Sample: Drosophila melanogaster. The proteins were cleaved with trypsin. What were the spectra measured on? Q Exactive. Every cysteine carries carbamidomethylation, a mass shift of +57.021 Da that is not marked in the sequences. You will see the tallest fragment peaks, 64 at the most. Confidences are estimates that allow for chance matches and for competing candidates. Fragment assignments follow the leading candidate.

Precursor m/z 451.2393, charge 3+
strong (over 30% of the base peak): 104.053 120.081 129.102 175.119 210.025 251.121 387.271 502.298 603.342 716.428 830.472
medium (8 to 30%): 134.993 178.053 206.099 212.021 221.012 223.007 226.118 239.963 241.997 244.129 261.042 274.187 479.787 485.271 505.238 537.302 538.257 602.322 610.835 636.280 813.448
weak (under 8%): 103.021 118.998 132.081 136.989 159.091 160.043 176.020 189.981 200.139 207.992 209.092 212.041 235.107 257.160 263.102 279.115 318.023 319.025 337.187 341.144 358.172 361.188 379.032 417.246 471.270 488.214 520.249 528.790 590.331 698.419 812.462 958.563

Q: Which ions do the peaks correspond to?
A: 175.12: y(1), 274.19: y(2), 387.27: y(3), 502.30: y(4), 603.34: y(5), 716.43: y(6), 830.47: y(7), 958.56: y(8), 479.79: y(8)++, 537.30: y(9)++, 610.84: y(10)++, 279.12: b(2), 636.28: b(5), 257.16: y(2)-NH3, 485.27: y(4)-NH3, 698.42: y(6)-H2O, 812.46: y(7)-H2O, 813.45: y(7)-NH3, 471.27: y(8)-NH3++, 528.79: y(9)-NH3++, 602.32: y(10)-NH3++, 251.12: a(2), 235.11: int(FD-CO), 244.13: int(DK), 263.10: int(FD), 358.17: int(DKN), 505.24: int(FDKN), 104.05: imm. M, 120.08: imm. F

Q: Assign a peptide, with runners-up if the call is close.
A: {"MFDKNLTDLVR": "secure"}

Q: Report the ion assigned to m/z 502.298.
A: Ion: y(4). m/z: 502.298. Corresponds to the last 4 residues (DLVR), charge 1+.

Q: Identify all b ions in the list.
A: b2 and b5.

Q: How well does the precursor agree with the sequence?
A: Error in ppm: -0.4 (calculated m/z 451.2395).